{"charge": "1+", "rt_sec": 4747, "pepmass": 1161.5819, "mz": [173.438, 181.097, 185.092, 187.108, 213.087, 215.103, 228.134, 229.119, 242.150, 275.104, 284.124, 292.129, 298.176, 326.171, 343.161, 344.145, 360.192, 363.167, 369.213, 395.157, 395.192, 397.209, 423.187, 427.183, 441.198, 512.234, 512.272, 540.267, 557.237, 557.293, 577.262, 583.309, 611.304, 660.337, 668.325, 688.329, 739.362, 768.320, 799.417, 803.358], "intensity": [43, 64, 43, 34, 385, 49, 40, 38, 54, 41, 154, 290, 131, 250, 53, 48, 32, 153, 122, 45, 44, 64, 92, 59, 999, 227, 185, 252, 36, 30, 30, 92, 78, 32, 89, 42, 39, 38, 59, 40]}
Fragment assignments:
y7 799.417
b2 292.129
b3 363.167
b6 688.329
b7 803.358
y2-18 242.150
b5-18 557.237
a6 660.337
Proposed sequence: YQAPDIDVQL [probable]
Modifications: none | Molecular formula: C52H80N12O18 | Calculated monoisotopic mass: 1160.5714 Da | Error: +2.8 ppm | Share of listed intensity explained: 15% | Bond coverage: 4 of 9 | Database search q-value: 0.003 | Observed mass: 1160.575 Da

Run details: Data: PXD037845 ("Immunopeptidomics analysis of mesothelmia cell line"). The analysed material came from Homo sapiens. The peptides were analyzed without enzymatic digestion. Instrument = Orbitrap Fusion.